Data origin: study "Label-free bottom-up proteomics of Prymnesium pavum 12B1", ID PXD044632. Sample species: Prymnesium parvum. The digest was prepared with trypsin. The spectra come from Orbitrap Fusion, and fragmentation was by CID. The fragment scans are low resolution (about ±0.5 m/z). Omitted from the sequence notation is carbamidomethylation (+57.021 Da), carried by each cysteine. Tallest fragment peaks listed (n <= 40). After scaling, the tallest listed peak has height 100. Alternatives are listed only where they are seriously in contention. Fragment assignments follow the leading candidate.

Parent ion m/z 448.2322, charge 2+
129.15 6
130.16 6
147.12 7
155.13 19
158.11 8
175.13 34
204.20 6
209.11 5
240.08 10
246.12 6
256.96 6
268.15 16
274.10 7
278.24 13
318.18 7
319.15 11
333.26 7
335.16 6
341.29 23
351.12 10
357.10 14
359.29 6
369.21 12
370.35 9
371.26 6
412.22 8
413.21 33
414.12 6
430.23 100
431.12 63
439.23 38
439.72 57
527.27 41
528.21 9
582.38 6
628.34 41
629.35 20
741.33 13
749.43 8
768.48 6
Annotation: y1 +K = 147.12, y3 +GH = 341.29, y5 +GE = 527.27, y6 +T = 628.34, y7 +L = 741.33, b2 +GP = 155.13, b3 +L = 268.15, b4 +T = 369.21, b8 = 749.43, y1-H2O = 129.15, a3 = 240.08, prec-H2O++ = 439.72, y5 M+1 = 528.21, y6 M+1 = 629.35
Peptide: GPLTGEGHK, probability 0.99
Mods: none
Calculated monoisotopic mass: 894.4559 Da
Mass error: -6.8 ppm
Intensity explained: 40%
Bonds covered: 5 of 8
Protein: Photosystem I P700 chlorophyll A apoprotein A1 (psaA, Q8MAF8)
Position in protein: 267-275
Species: Prymnesium parvum
Neutral mass: 894.450 Da